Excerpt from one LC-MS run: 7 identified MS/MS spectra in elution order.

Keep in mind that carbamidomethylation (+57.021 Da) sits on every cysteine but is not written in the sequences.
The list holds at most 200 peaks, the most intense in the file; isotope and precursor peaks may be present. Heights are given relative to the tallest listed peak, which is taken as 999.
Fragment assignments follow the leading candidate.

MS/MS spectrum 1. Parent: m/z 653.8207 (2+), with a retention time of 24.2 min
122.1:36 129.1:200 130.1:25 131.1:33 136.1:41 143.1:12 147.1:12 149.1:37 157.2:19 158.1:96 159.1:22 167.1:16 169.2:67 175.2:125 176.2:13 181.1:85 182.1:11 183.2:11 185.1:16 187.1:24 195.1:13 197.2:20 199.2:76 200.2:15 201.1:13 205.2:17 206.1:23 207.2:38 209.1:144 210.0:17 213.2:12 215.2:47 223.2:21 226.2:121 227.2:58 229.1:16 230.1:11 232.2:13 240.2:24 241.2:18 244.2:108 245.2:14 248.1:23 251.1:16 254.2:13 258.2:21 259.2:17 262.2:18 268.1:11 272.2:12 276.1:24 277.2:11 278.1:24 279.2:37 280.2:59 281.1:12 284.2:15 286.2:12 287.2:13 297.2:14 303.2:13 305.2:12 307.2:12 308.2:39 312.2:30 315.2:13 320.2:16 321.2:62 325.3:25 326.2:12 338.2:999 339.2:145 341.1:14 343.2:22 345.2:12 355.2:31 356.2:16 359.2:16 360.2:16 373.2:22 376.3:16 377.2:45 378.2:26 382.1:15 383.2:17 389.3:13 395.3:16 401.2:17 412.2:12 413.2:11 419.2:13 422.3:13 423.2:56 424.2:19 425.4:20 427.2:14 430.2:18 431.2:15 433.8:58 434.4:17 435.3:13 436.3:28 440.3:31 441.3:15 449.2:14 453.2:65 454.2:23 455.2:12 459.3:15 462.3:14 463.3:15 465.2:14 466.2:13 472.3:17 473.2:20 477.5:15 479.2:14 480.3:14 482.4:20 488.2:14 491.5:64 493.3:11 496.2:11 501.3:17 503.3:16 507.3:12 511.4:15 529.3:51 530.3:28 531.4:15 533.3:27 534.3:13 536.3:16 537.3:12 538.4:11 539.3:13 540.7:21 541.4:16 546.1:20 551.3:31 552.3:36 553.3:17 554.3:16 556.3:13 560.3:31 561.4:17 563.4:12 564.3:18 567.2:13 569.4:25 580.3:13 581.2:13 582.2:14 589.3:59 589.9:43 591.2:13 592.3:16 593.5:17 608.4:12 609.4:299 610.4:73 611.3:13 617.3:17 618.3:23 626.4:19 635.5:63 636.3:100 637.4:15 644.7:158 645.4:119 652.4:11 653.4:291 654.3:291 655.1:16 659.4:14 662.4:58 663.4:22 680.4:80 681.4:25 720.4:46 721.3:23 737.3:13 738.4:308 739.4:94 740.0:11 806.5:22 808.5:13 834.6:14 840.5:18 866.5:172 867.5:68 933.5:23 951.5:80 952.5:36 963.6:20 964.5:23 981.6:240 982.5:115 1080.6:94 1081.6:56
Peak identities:
175.2 y1 +R
338.2 y2 +Y
453.2 y3 +D
609.4 y5 +GV
738.4 y6 +E
866.5 y7 +K
981.6 y8 +D
1080.6 y9 +V
569.4 b5
158.1 y1-NH3
321.2 y2-NH3
436.3 y3-NH3
720.4 y6-H2O
964.5 y8-NH3
209.1 b2-H2O
308.2 b3-H2O
423.2 b4-H2O
551.3 b5-H2O
680.4 b6-H2O
951.5 b9-H2O
199.2 a2
644.7 parent-H2O^2
136.1 imm Y
424.2 b4-H2O+i
454.2 y3+i
610.4 y5+i
739.4 y6+i
867.5 y7+i
982.5 y8+i
1081.6 y9+i
Rank 1: EPVDKEGVDYR
Probability correct: 99%
PTMs: none; Formula: C56H87N15O21; Calculated mass: 1305.6201 Da; Taxon: Trypanosoma brucei

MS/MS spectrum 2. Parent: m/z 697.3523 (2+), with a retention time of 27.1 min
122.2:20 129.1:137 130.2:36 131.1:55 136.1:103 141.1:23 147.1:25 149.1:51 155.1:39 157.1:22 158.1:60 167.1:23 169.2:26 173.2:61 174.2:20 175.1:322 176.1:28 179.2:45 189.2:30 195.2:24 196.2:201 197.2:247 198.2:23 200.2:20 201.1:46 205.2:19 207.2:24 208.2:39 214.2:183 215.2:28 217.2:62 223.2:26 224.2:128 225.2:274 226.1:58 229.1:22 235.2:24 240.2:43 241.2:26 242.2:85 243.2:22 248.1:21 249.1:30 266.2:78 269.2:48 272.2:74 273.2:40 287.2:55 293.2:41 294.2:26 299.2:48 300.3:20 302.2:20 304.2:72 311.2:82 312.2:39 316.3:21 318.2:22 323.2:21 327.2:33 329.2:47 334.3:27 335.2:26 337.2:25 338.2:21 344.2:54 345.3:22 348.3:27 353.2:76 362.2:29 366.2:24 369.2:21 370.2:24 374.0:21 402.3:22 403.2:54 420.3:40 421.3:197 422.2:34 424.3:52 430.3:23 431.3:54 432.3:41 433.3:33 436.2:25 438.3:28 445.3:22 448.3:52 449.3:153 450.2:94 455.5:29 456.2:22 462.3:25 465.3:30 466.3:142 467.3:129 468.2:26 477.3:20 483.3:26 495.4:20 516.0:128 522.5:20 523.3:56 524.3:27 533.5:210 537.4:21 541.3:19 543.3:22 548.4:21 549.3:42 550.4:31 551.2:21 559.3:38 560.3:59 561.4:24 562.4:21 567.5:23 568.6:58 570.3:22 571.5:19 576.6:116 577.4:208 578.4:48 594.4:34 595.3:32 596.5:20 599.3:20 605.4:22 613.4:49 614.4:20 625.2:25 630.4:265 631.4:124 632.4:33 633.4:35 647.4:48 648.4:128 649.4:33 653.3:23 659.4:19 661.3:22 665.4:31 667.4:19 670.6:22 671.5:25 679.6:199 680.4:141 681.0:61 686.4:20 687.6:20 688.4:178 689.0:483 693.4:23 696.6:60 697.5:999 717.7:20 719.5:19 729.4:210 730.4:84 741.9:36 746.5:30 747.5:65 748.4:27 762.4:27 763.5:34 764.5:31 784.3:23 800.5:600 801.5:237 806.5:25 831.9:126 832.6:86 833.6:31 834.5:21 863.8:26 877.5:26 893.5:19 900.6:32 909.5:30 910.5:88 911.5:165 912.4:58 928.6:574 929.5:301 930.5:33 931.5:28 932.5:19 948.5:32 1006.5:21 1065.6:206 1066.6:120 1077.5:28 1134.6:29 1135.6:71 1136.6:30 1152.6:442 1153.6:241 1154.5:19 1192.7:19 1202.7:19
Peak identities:
175.1 y1 +R
304.2 y2 +E
467.3 y3 +Y
630.4 y4 +Y
729.4 y5 +V
800.5 y6 +A
928.6 y7 +Q
1065.6 y8 +H
533.5 y8^2
1152.6 y9 +S
242.2 b2 +QL
329.2 b3 +S
466.3 b4 +H
594.4 b5 +Q
665.4 b6 +A
157.1 y1-H2O
287.2 y2-NH3
911.5 y7-NH3
1134.6 y9-H2O
1135.6 y9-NH3
224.2 b2-H2O
225.2 b2-NH3
311.2 b3-H2O
448.3 b4-H2O
647.4 b6-H2O
648.4 b6-NH3
746.5 b7-H2O
747.5 b7-NH3
909.5 b8-H2O
214.2 a2
449.3 b4-NH3 or y3-H2O
910.5 b8-NH3 or y7-H2O
688.4 parent-H2O^2
136.1 imm Y
468.2 y3+i
631.4 y4+i
649.4 b6-NH3+i
730.4 y5+i
748.4 b7-NH3+i
801.5 y6+i
912.4 y7-NH3+i
929.5 y7+i
1066.6 y8+i
1136.6 y9-NH3+i
1153.6 y9+i
Rank 1: QLSHQAVYYER
Probability correct: 99%
PTMs: none; Formula: C62H92N18O19; Calculated mass: 1392.6786 Da; Taxon: Trypanosoma brucei

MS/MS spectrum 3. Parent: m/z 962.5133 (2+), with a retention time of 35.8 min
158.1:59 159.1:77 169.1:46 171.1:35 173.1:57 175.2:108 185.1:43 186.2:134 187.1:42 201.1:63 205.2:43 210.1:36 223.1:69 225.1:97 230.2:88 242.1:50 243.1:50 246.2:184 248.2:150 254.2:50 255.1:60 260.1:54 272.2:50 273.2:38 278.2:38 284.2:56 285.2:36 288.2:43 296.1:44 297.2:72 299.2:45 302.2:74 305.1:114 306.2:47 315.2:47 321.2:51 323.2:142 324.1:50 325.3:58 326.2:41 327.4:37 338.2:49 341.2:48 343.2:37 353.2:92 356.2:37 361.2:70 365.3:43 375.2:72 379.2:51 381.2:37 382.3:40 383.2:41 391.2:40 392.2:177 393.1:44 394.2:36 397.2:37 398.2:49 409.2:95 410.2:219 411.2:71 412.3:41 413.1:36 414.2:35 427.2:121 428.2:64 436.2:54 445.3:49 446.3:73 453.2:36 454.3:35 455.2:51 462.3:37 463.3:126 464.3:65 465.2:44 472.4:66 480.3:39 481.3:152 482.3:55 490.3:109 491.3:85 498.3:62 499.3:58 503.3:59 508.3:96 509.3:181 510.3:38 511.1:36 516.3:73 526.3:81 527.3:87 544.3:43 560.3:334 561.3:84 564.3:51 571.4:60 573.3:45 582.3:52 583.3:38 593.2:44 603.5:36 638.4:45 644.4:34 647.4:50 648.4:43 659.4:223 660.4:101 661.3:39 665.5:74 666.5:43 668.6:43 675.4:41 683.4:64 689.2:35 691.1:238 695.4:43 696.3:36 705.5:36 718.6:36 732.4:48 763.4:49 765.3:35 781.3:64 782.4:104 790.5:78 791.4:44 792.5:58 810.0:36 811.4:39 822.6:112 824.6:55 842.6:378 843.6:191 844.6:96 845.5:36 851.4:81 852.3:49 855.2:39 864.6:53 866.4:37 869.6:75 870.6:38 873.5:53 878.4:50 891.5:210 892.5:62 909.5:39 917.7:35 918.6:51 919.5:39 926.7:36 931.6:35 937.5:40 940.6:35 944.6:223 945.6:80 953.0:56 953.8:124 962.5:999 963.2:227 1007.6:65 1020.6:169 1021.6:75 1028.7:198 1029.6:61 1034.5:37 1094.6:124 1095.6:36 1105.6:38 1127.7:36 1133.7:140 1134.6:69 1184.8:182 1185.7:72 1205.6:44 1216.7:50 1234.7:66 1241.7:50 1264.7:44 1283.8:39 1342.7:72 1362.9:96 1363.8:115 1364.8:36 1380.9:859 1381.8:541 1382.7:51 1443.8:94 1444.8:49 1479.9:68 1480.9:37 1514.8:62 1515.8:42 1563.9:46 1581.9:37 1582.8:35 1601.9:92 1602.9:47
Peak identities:
248.2 y2 +TK
361.2 y3 +I
490.3 y4 +E
790.5 y7 +SNV
891.5 y8 +T
1028.7 y9 +H
1127.7 y10 +V
1184.8 y11 +G
1283.8 y12 +V
1380.9 y13 +P
691.1 y13^2
1479.9 y14 +V
186.2 b2 +AN
445.3 b5 +GTT
544.3 b6 +V
472.4 y4-H2O
1362.9 y13-H2O
1363.8 y13-NH3
169.1 b2-NH3
225.1 b3-H2O
427.2 b5-H2O
526.3 b6-H2O
527.3 b6-NH3
158.1 a2
516.3 a6
953.8 parent-H2O^2
791.4 y7+i
892.5 y8+i
1029.6 y9+i
1185.7 y11+i
1364.8 y13-NH3+i
1381.8 y13+i
1480.9 y14+i
Rank 1: ANGTTVPVGVHTSNVEITK
Probability correct: 99%
PTMs: none; Formula: C82H138N24O29; Calculated mass: 1923.0062 Da

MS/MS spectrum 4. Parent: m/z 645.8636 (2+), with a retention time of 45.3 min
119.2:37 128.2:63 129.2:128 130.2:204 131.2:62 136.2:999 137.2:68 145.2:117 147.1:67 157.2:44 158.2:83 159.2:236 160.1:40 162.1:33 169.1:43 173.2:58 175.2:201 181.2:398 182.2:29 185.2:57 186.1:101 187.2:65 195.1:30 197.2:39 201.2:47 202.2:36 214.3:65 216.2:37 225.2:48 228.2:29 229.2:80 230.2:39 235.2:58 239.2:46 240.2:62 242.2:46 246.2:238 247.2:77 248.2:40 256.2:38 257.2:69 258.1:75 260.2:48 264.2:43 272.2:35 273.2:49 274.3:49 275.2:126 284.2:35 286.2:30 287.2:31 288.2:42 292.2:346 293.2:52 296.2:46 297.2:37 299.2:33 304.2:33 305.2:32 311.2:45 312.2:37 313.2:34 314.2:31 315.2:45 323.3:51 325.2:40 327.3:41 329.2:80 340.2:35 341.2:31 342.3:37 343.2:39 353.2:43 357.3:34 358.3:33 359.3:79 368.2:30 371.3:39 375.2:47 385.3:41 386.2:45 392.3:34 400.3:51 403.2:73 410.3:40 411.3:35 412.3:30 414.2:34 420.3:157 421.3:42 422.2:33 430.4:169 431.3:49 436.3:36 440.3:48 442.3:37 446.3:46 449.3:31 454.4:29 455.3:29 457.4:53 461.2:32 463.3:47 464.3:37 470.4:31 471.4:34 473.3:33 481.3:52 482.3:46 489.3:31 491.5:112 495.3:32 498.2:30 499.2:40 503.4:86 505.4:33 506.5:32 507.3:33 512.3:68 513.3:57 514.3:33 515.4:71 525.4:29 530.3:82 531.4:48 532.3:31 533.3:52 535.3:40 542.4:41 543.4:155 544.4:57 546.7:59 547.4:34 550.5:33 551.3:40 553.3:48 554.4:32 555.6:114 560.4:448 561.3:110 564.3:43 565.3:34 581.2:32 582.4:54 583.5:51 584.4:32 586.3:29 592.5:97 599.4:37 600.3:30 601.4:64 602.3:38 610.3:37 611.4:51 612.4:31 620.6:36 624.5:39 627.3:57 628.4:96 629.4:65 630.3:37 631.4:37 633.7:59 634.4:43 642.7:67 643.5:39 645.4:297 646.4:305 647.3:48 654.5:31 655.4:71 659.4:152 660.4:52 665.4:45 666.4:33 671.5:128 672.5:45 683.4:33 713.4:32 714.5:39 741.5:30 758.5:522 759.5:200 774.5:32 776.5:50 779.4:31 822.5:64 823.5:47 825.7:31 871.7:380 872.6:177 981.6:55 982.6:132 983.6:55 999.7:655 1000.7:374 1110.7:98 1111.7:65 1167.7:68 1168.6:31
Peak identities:
175.2 y1 +R
246.2 y2 +A
359.3 y3 +L
430.4 y4 +A
543.4 y5 +I
671.5 y6 +Q
758.5 y7 +S
871.7 y8 +L
999.7 y9 +Q
292.2 b2 +YQ
420.3 b3 +Q
533.3 b4 +L
158.2 y1-NH3
229.2 y2-NH3
981.6 y9-H2O
982.6 y9-NH3
491.5 y9-H2O^2
1110.7 y10-NH3
555.6 y10-H2O^2
275.2 b2-NH3
403.2 b3-NH3
264.2 a2
421.3 b3+i
431.3 y4+i
544.4 y5+i
672.5 y6+i
759.5 y7+i
872.6 y8+i
983.6 y9-NH3+i
1000.7 y9+i
1111.7 y10-NH3+i
Rank 1: YQQLSQIALAR
Probability correct: 99%
PTMs: none; Formula: C57H95N17O17; Calculated mass: 1289.7092 Da; Taxon: Trypanosoma brucei

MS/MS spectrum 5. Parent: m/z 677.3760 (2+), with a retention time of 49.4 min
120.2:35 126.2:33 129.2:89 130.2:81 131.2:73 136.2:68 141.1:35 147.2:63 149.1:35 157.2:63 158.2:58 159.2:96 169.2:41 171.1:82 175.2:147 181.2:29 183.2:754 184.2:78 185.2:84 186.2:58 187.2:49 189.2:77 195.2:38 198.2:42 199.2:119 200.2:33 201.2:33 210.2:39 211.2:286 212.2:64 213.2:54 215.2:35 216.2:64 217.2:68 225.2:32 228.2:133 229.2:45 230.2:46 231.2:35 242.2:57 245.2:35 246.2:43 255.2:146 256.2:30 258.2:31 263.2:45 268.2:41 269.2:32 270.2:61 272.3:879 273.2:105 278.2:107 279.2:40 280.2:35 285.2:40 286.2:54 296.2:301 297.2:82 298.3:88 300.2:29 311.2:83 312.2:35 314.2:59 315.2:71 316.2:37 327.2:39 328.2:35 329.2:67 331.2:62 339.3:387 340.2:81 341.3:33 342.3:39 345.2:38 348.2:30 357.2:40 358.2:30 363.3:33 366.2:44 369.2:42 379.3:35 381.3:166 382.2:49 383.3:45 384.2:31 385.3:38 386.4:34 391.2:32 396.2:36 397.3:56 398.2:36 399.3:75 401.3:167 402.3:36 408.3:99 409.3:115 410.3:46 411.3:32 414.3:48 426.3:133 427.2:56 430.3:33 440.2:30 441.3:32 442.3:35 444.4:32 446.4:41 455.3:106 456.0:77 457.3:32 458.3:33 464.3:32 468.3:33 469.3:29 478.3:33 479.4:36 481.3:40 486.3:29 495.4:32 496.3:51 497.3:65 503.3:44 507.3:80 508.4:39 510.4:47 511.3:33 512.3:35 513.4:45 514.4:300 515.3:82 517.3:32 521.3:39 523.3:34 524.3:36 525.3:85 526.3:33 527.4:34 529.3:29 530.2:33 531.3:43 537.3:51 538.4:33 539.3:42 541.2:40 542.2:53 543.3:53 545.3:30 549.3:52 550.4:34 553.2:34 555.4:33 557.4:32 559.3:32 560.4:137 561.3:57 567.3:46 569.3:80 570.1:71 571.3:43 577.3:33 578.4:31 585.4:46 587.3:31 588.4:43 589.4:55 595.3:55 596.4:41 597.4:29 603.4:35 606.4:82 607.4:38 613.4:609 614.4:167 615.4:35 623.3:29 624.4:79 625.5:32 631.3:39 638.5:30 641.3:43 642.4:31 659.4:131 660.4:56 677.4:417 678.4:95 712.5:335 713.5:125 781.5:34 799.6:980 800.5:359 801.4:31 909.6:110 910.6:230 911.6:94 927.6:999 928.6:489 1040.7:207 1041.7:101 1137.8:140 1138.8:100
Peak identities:
175.2 y1 +R
272.3 y2 +P
401.3 y3 +E
514.4 y4 +L
613.4 y5 +V
712.5 y6 +V
799.6 y7 +S
927.6 y8 +Q
1040.7 y9 +I
1137.8 y10 +P
569.3 y10^2
217.2 b2 +ES
314.2 b3 +P
555.4 b5 +IQ
255.2 y2-NH3
781.5 y7-H2O
909.6 y8-H2O
910.6 y8-NH3
199.2 b2-H2O
296.2 b3-H2O
409.3 b4-H2O
537.3 b5-H2O
624.4 b6-H2O
189.2 a2
286.2 a3
399.3 a4
527.4 a5
402.3 y3+i
515.3 y4+i
614.4 y5+i
625.5 b6-H2O+i
713.5 y6+i
800.5 y7+i
911.6 y8-NH3+i
928.6 y8+i
1041.7 y9+i
1138.8 y10+i
Rank 1: ESPIQSVVLEPR
Probability correct: 99%
PTMs: none; Formula: C59H100N16O20; Calculated mass: 1352.7300 Da; Taxon: Trypanosoma brucei

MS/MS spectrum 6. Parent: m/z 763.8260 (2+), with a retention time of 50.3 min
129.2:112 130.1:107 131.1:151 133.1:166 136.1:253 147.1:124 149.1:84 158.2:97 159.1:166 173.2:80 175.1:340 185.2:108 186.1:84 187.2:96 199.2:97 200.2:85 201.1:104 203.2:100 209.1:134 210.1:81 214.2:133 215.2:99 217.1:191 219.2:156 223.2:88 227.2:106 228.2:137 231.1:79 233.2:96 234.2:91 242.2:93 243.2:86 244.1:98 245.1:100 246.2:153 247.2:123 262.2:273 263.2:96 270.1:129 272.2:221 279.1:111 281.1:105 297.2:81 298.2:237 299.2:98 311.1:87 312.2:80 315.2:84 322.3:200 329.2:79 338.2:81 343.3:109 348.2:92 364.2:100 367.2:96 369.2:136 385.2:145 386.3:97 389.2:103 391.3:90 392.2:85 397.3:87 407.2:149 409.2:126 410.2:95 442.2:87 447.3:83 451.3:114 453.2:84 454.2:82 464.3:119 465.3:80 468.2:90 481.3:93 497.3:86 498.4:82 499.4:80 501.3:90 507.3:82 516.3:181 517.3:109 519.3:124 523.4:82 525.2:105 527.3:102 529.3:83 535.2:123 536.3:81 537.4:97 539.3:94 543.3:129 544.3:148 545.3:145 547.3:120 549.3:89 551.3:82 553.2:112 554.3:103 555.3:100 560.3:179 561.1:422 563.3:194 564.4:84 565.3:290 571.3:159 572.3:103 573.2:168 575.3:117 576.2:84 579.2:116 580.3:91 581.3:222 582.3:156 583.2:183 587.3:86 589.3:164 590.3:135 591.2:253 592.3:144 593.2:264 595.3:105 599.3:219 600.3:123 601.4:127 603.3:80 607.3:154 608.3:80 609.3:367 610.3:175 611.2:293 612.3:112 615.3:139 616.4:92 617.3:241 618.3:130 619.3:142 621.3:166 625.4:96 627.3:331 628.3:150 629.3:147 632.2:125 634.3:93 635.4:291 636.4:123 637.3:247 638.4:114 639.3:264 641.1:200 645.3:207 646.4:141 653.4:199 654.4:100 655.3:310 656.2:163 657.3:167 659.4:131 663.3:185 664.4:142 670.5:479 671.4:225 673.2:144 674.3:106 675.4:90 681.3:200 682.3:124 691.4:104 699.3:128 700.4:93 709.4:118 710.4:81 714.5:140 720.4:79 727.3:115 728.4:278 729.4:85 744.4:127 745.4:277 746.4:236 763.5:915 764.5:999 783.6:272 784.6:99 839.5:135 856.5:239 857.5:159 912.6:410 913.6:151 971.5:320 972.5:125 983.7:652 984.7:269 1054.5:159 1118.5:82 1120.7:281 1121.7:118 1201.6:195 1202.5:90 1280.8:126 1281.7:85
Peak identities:
175.1 y1 +R
322.3 y2 +F
451.3 y3 +E
565.3 y4 +N
728.4 y5 +Y
856.5 y6 +Q
971.5 y7 +D
262.2 b2 +FN
158.2 y1-NH3
547.3 y4-H2O
244.1 b2-H2O
245.1 b2-NH3
407.2 b3-H2O
397.3 a3
136.1 imm Y
729.4 y5+i
857.5 y6+i
972.5 y7+i
Rank 1: FNYMDQYNEFR
Probability correct: 90%
PTMs: none; Formula: C69H91N17O21S; Calculated mass: 1525.6296 Da; Taxon: Trypanosoma brucei

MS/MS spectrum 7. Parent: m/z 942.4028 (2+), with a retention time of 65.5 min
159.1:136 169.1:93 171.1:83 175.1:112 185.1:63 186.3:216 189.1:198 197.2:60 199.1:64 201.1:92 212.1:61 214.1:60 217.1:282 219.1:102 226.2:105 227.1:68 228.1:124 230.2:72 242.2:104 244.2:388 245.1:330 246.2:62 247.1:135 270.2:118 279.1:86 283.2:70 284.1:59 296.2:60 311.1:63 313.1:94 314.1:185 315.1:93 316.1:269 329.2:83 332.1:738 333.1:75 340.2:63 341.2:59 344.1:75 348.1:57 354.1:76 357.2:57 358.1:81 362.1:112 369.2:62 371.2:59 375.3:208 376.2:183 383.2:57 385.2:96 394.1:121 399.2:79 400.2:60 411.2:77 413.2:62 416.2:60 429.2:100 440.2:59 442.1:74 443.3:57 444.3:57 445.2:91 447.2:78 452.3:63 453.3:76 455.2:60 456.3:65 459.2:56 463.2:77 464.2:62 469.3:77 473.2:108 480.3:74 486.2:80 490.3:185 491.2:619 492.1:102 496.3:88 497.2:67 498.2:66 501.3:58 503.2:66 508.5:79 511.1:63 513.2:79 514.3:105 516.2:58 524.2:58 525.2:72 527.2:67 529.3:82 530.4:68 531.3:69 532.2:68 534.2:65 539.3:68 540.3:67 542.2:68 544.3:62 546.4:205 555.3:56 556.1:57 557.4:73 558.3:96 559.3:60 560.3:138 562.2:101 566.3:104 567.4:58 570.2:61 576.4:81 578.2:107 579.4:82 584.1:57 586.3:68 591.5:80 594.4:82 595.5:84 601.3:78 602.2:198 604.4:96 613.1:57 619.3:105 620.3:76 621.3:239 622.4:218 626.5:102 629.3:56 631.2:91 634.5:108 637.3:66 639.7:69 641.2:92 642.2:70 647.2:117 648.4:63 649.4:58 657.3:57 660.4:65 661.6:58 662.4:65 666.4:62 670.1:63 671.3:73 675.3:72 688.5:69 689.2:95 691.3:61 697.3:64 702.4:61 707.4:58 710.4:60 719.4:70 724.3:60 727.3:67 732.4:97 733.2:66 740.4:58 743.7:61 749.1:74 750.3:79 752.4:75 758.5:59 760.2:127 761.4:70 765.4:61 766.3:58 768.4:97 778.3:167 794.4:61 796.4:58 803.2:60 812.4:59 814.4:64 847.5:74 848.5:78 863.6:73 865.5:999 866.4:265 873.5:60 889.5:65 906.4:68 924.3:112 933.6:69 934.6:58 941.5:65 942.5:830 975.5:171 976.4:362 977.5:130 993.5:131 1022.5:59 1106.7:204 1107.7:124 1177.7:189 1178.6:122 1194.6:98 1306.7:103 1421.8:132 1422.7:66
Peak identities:
244.2 y2 +PK
375.3 y3 +M
490.3 y4 +D
621.3 y5 +M
768.4 y6 +F
865.5 y7 +P
993.5 y8 +Q
1106.7 y9 +L
1177.7 y10 +A
1306.7 y11 +E
1421.8 y12 +D
217.1 b2 +SE
332.1 b3 +D
463.2 b4 +M
578.2 b5 +D
778.3 b7 +EA
226.2 y2-H2O
357.2 y3-H2O
847.5 y7-H2O
975.5 y8-H2O
976.4 y8-NH3
199.1 b2-H2O
314.1 b3-H2O
445.2 b4-H2O
560.3 b5-H2O
689.2 b6-H2O
760.2 b7-H2O
189.1 a2
761.4 b7-H2O+i
866.4 y7+i
977.5 y8-NH3+i
1107.7 y9+i
1178.6 y10+i
1422.7 y12+i
Rank 1: SEDMDEALQPFMDMPK
Probability correct: 99%
PTMs: none; Formula: C79H122N18O29S3; Calculated mass: 1882.7787 Da; Taxon: Trypanosoma brucei

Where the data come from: Sample source (organism): Trypanosoma brucei. The proteins had been digested by trypsin. Tandem mass spectra were obtained on Orbitrap Fusion Lumos by means of HCD fragmentation. Fragments were measured at unit resolution, so match them within 0.5 m/z.